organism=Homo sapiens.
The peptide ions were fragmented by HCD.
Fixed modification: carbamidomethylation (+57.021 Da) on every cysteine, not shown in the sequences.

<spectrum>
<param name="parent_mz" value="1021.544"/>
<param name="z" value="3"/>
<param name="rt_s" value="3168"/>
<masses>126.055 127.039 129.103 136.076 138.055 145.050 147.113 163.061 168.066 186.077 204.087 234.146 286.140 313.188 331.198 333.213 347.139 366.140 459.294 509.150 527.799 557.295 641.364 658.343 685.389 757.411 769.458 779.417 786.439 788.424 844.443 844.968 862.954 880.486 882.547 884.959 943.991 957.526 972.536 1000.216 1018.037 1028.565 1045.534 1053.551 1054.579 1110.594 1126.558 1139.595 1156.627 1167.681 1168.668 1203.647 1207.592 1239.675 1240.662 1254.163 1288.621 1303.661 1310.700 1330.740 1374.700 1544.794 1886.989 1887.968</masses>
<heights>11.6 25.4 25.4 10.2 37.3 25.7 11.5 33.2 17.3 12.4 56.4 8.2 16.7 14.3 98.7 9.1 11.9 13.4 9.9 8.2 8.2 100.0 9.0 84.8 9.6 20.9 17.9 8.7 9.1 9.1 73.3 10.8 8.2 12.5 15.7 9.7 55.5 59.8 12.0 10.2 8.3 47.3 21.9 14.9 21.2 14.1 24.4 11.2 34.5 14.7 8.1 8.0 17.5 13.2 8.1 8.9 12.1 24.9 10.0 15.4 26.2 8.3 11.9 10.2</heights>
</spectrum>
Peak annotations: 147.113 (y1 +K) | 234.146 (y2 +S) | 331.198 (y3 +P) | 557.295 (y5 +PE) | 658.343 (y6 +T) | 757.411 (y7 +V) | 844.443 (y8 +S) | 957.526 (y9 +L) | 1028.565 (y10 +A) | 1156.627 (y11 +Q) | 1303.661 (y12 +M[+15.9949]) | 1374.700 (y13 +A) | 1544.794 (y15 +GL) | 769.458 (b7) | 882.547 (b8 +I) | 527.799 (b10 2+ +GD) | 1167.681 (b11 +I) | 1330.740 (b12 +Y) | 788.424 (b15 2+ +STG) | 844.968 (b16 2+ +L) | 880.486 (b17 2+ +A) | 1018.037 (b19 2+ +M[+15.9949]Q) | 1053.551 (b20 2+ +A) | 129.103 (y1-H2O) | 313.188 (y3-H2O) | 1139.595 (y11-NH3) | 1310.700 (y13-CH4SO) | 779.417 (b15-H2O 2+) | 1000.216 (parent-CH4SO 3+) | 286.140 (int(IGD)) | 347.139 (int(AM[+15.9949]Q)) | 136.076 (Imm-Y)
Rank 1: KIKDNGIIGDIYSTGLAM[+15.9949]QALSVTPEPSK
Confidence: 99%
PTMs: oxidation on M18; Formula: C134H224N34O45S; Theoretical neutral mass: 3061.6006 Da; Intensity explained: 60%; Bonds covered: 19 of 28; Taxon: Homo sapiens; Stretches of unproven order: K1-I7, G9-D10, S13-T14, P25-E26